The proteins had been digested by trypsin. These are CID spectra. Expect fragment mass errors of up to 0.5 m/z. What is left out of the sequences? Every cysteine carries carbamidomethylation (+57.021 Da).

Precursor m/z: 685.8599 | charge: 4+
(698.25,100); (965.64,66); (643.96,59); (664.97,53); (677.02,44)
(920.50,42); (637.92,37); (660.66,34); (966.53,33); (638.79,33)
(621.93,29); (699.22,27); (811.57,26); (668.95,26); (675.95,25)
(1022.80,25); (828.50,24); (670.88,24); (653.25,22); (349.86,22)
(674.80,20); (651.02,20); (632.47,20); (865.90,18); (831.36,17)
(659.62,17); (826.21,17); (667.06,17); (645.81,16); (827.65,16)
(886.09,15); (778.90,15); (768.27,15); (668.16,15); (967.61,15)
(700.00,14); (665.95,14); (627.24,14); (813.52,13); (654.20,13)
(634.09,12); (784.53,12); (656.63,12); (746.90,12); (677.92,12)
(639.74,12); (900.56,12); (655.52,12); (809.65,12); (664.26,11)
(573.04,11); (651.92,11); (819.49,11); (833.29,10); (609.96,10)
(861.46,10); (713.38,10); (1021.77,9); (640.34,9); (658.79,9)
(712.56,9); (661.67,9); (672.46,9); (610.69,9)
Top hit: LSRFGNAFLNRFMCSQLPNQVLK
Est. probability: 80%
Also possible: nothing close
Ion assignments: 698.25 y6+, 811.57 y7+, 659.62 y11++, 712.56 b12++, 965.64 b16++, 643.96 b16+++, 699.22 y6+ 13C